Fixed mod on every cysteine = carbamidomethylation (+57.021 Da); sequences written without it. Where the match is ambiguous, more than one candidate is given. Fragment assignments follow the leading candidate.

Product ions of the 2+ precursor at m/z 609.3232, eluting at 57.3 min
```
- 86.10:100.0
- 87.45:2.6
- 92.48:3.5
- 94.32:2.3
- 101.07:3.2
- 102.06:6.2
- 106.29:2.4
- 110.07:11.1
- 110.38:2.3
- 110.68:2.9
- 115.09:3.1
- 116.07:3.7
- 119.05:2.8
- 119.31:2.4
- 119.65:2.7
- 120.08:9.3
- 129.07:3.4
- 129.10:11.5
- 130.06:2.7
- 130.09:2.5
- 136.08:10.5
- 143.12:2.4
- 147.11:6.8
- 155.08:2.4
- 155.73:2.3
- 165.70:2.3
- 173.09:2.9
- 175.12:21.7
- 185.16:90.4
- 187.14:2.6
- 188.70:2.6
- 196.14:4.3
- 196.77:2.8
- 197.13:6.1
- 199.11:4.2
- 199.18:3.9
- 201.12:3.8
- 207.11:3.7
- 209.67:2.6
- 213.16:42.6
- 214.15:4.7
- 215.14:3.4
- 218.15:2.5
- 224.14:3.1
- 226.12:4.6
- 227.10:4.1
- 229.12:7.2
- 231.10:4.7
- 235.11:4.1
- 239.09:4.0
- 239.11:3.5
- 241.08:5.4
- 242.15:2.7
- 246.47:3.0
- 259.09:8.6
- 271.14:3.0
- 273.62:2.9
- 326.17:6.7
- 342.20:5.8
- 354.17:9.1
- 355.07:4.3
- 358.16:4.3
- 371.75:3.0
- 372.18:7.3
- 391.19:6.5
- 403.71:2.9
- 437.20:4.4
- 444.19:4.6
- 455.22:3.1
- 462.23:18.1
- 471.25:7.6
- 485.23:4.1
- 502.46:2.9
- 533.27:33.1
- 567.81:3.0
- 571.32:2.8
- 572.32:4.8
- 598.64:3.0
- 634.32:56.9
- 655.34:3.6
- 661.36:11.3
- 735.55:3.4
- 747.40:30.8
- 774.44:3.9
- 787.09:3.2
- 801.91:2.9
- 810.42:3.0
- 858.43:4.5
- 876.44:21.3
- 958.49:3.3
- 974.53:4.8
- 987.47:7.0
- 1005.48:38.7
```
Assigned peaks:
  175.12 y1
  391.19 y3
  462.23 y4
  533.27 y5
  634.32 y6
  747.40 y7
  876.44 y8
  1005.48 y9
  213.16 b2
  342.20 b3
  471.25 b4
  858.43 y8-H2O
  987.47 y9-H2O
  185.16 a2
  155.08 int TA-H2O
  173.09 int TA
  187.14 int LT-CO
  197.13 int LT-H2O
  201.12 int VE-CO
  215.14 int LT
  229.12 int VE
  231.10 int EE-CO
  241.08 int EE-H2O
  259.09 int EE
  354.17 int EEL-H2O
  358.16 int VEE
  372.18 int EEL
  86.10 L/I immonium
  102.06 E immonium
Proposed sequence: LVEELTAATDR
Conf.: 99%
Not ruled out: none in contention
Chemical formula: C51H88N14O20 | Precursor mass error: +1.6 ppm | Explained intensity: 69% | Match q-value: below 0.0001 | Protein match: RUN and FYVE domain-containing protein 1 (rufy1, A0A8C4HHS4) | Location: 350-360 | Protein's organism: Dicentrarchus labrax | Precursor neutral mass: 1216.632 Da | Stretches of unproven order: L1-V2, T9-D10

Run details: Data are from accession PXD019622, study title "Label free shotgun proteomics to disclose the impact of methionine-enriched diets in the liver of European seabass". Sample species: Dicentrarchus labrax. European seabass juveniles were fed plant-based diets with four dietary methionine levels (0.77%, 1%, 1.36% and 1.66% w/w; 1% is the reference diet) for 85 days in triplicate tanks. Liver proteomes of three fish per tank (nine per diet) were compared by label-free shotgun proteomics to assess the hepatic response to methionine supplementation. Sample details: material: liver; time: 85 days of feeding. The enzyme used for digestion was trypsin. Which instrument? Q Exactive.